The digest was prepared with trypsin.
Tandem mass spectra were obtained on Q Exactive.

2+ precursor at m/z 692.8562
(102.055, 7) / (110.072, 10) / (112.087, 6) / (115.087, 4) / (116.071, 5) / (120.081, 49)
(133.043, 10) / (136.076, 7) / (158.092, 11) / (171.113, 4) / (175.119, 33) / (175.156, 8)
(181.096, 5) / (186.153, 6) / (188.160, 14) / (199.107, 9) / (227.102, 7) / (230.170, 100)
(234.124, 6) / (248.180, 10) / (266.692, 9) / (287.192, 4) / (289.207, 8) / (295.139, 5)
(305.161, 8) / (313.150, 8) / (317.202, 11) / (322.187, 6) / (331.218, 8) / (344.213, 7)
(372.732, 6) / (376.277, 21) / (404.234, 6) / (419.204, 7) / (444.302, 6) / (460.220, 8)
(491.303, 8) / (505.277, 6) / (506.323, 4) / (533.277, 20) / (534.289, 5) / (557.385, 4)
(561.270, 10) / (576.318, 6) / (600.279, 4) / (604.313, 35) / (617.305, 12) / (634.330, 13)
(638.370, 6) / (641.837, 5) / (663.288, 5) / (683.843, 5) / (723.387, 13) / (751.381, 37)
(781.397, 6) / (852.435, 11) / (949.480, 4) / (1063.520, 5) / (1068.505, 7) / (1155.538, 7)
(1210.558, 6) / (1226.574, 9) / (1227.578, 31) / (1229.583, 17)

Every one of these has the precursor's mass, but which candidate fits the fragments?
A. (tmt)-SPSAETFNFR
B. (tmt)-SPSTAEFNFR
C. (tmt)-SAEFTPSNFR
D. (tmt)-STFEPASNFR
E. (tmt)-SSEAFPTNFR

E, which is (tmt)-SSEAFPTNFR.

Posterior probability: 99%
Annotated peaks: 230.170 is cleaved tag, 120.081 is immonium F, 751.381 is b5+, 604.313 is b4+, 175.119 is y1+, 533.277 is b3+, 723.387 is a5+, 634.330 is y5+, 617.305 is y5-NH3+, 317.202 is b1+, 158.092 is y1-NH3+, 852.435 is y7+, 199.107 is internal PT, 313.150 is internal PTN, 289.207 is a1+, 460.220 is internal FPTN, 305.161 is y2-NH3+, 419.204 is y3-NH3+, 1068.505 is y9+, 102.055 is immonium E, 505.277 is a3+, 781.397 is y6+, 576.318 is a4+, 112.087 is immonium R-NH3, 404.234 is b2+, 322.187 is y2+, 181.096 is internal PT-H2O, 1063.520 is b8+, 295.139 is internal PTN-H2O, 949.480 is b7+, 171.113 is internal PT-CO